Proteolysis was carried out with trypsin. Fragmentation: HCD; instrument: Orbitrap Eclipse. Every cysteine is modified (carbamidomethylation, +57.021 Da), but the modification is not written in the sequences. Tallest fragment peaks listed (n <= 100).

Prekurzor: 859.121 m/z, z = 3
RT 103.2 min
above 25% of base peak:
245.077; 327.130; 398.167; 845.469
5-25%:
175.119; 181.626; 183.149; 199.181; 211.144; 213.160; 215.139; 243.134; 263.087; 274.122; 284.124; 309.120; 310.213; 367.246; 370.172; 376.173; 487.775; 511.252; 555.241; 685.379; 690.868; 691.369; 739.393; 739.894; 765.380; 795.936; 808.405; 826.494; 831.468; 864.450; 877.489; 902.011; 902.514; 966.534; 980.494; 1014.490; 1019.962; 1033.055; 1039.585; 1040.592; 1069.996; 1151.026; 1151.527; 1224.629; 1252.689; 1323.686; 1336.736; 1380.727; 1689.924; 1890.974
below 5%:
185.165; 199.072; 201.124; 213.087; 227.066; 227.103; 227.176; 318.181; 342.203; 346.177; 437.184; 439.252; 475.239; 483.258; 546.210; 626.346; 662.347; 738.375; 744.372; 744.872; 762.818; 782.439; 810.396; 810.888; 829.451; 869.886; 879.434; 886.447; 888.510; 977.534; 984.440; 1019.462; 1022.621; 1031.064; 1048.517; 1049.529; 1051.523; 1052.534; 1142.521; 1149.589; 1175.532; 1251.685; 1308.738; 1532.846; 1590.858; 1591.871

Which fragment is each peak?
- 398.167: b4
- 327.130: b3
- 245.077: y2-H2O
- 877.489: b8
- 511.252: b5
- 1336.736: b13
- 309.120: b3-H2O
- 263.087: y2
- 367.246: int(PLR)
- 376.173: y3
- 310.213: int(PIV)
- 555.241: int(PVNDE)
- 685.379: y6
- 1890.974: b18
- 370.172: a4
- 1033.055: y19²⁺
- 487.775: b9²⁺
- 1308.738: a13
- 1532.846: b15
- 342.203: int(VIE)
- 439.252: b8²⁺
- 199.072: b2
- 483.258: a5
- 475.239: y4

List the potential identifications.
(-17.03)-QSQALPLRPPPPAPVNDEPIVIED
Confidence: almost certain

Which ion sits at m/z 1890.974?
Assignment for m/z 1890.974: b18, i.e. the first 18 residues (QSQALPLRPPPPAPVNDE), charge 1+.

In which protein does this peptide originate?
Metastasis-associated protein MTA1 (H671_5g13727, A0A061I3P8), residues 801 to 824; it is shared, with other genes numbering 1.